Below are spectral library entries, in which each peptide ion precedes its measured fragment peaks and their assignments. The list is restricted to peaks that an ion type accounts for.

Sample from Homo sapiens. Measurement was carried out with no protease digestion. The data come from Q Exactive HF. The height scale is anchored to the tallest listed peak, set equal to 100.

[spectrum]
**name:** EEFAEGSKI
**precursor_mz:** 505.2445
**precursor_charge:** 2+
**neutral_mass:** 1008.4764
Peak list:
751.397, 29 "y7" / 604.329, 46 "y6" / 586.319, 2 "y6-H2O" / 533.292, 34 "y5" / 515.281, 15 "y5-H2O"
459.187, 8 "b4-H2O" / 404.249, 39 "y4" / 388.150, 36 "b3-H2O" / 348.154, 7 "int. EFA" / 347.229, 5 "y3"
273.156, 5 "int. GSK" / 260.196, 16 "y2" / 259.092, 20 "b2" / 255.147, 4 "int. GSK-H2O" / 241.082, 18 "b2-H2O"
231.097, 29 "a2" / 219.113, 10 "int. FA" / 216.133, 12 "int. SK" / 201.087, 8 "int. AE" / 191.118, 10 "int. FA-CO"
132.102, 9 "y1" / 120.081, 100 "imm F" / 102.055, 11 "a1" / 86.097, 29 "imm L/I" / 84.045, 12 "imm E-H2O"
Chance of being right: 0.99

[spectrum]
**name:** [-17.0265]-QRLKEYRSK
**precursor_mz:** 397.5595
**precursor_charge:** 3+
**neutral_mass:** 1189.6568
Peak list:
1190.660, 100 "prec" / 1044.555, 7 "b8" / 957.525, 2 "b7" / 682.348, 5 "y5" / 664.339, 1 "y5-H2O"
638.360, 1 "b5" / 553.309, 13 "y4" / 509.319, 3 "b4" / 391.555, 6 "prec-H2O³⁺" / 381.223, 2 "b3"
353.229, 2 "a3" / 332.673, 2 "y5-H2O²⁺" / 319.684, 4 "b5²⁺" / 310.678, 2 "b5-H2O²⁺" / 268.140, 5 "b2"
136.075, 2 "imm Y" / 129.102, 10 "y1-H2O" / 102.055, 2 "imm E" / 86.097, 1 "imm L/I" / 84.081, 10 "imm K-NH3"
84.045, 2 "a1"
Chance of being right: 0.99

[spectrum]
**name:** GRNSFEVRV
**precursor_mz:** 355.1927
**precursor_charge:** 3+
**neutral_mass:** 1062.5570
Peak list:
649.363, 4 "y5" / 562.272, 8 "b5" / 534.277, 100 "a5" / 502.298, 98 "y4" / 484.288, 28 "y4-H2O"
415.204, 54 "b4" / 397.194, 4 "b4-H2O" / 387.209, 17 "a4" / 385.219, 6 "int. EVR" / 373.255, 52 "y3"
328.172, 7 "b3" / 274.187, 25 "y2" / 257.161, 5 "y2-NH3" / 214.129, 5 "b2" / 197.104, 6 "b2-NH3"
120.081, 85 "imm F" / 84.045, 6 "imm E-H2O"
Chance of being right: 0.99

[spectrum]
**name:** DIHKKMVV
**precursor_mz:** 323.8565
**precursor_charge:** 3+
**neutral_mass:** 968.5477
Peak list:
852.478, 8 "b7" / 824.482, 9 "a7" / 753.412, 4 "b6" / 741.444, 16 "y6" / 735.396, 1 "b6-H2O"
622.371, 2 "b5" / 525.298, 7 "int. HKKM" / 494.273, 1 "b4" / 487.308, 1 "int. KKMV" / 427.769, 1 "y7²⁺"
394.256, 1 "int. HKK" / 368.203, 3 "b6-H2O²⁺" / 366.177, 6 "b3" / 266.161, 5 "int. HK" / 251.151, 3 "int. IH"
229.119, 1 "b2" / 201.124, 46 "a2" / 118.087, 26 "y1" / 110.072, 17 "imm H" / 104.053, 7 "imm M"
88.040, 25 "a1" / 86.097, 18 "imm L/I" / 84.081, 6 "imm K-NH3" / 72.082, 100 "imm V"
Chance of being right: 0.99

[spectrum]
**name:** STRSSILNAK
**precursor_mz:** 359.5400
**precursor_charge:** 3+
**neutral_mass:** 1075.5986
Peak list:
989.574, 22 "y9" / 632.336, 29 "b6" / 604.340, 54 "a6" / 519.252, 58 "b5" / 501.241, 10 "b5-H2O"
491.257, 19 "a5" / 445.276, 53 "y4" / 444.767, 8 "y8²⁺" / 432.219, 3 "b4" / 345.188, 3 "b3"
341.218, 27 "int. ILN" / 332.192, 29 "y3" / 315.165, 11 "y3-NH3" / 299.171, 3 "int. LNA" / 228.134, 19 "int. LN"
218.150, 23 "y2" / 201.123, 3 "y2-NH3" / 200.139, 22 "y2-H2O" / 147.113, 20 "y1" / 130.086, 10 "y1-NH3"
129.102, 24 "y1-H2O" / 86.097, 100 "imm L/I" / 84.081, 14 "imm K-NH3"
Chance of being right: 0.99